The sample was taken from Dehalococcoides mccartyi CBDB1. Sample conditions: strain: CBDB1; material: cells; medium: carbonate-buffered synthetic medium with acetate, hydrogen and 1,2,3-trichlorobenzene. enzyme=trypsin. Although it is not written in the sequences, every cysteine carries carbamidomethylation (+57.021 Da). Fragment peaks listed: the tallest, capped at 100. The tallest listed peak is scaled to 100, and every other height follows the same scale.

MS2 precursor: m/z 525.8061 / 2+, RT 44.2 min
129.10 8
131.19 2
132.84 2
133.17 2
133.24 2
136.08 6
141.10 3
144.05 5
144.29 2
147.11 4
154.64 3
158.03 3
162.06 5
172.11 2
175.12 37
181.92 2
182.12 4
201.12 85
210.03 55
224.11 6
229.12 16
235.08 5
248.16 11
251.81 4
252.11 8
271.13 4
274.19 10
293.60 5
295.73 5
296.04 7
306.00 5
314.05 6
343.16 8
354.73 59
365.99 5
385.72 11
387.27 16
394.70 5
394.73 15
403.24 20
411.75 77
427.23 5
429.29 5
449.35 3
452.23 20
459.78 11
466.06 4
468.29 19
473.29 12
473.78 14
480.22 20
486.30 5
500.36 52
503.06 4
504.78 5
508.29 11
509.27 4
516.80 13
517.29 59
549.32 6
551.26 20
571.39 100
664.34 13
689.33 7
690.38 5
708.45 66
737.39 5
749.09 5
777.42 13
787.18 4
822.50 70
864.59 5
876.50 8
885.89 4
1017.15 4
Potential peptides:
1. DINHALLVR: 0.99
Molecular formula: C46H79N15O13
Calculated monoisotopic mass: 1049.5982 Da
Mass error: -0.5 ppm
Backbone bonds with an ion: 8 of 8
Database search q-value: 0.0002
Protein match: Acetyl-CoA synthetase (cbdbA1077, A0A916KMQ7)
Organism: Dehalococcoides mccartyi
Measured neutral mass: 1049.598 Da
Annotated peaks: 175.12 -> y1; 201.12 -> a2; 224.11 -> internal-NH-CO; 229.12 -> b2; 252.11 -> internal-NH; 274.19 -> y2; 343.16 -> b3; 354.73 -> y6++; 387.27 -> y3; 403.24 -> y7-NH3++; 411.75 -> y7++; 452.23 -> a4; 459.78 -> y8-NH3++; 468.29 -> y8++; 480.22 -> b4; 500.36 -> y4; 516.80 -> precursor-H2O++; 517.29 -> precursor-NH3++; 551.26 -> b5; 571.39 -> y5; 664.34 -> b6; 708.45 -> y6; 777.42 -> b7; 822.50 -> y7; 876.50 -> b8